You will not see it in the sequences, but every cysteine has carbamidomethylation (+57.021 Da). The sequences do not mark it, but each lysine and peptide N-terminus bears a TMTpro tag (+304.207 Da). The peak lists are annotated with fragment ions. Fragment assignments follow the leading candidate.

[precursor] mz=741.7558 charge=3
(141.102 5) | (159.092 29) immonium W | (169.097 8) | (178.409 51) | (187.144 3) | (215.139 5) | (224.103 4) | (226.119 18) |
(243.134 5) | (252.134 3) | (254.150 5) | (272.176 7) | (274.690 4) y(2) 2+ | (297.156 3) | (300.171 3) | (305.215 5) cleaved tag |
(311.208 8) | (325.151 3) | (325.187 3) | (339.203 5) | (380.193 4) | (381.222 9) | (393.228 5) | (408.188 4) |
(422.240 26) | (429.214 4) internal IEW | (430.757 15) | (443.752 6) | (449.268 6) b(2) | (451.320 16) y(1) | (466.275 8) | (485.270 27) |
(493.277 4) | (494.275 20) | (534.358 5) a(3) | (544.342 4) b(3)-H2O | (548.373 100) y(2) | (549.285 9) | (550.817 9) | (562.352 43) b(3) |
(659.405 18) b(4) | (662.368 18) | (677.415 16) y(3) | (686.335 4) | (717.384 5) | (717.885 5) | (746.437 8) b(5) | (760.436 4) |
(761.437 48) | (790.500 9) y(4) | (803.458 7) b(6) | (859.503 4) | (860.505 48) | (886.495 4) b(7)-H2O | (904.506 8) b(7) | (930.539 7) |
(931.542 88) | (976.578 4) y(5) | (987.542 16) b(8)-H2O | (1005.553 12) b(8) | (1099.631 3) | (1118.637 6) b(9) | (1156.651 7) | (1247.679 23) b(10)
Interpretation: GSLPSGTTIEWLEPK
Match probability: 0.99
Mods: only the fixed ones
Calculated mass: 2222.2444 Da
Precursor error: +0.5 ppm
Bonds covered: 13 of 14
Source protein: Oxysterol-binding protein-related protein 11 (OSBPL11, Q9BXB4)
Residues: 285-299
Residues whose order the peaks leave open: G1-S2

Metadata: The biological material was derived from Homo sapiens. Sample conditions: strain: HCT116; material: cell lysate; extract: soluble fraction after 48-58 °C heat gradient; multiplexed treatments: water control, O-acetyl-ADP-ribose, ADP-ribose, nicotinamide, NAD, AMP (1 mM each). Digest: trypsin. MS2 spectra: HCD, acquired on Orbitrap Fusion Lumos.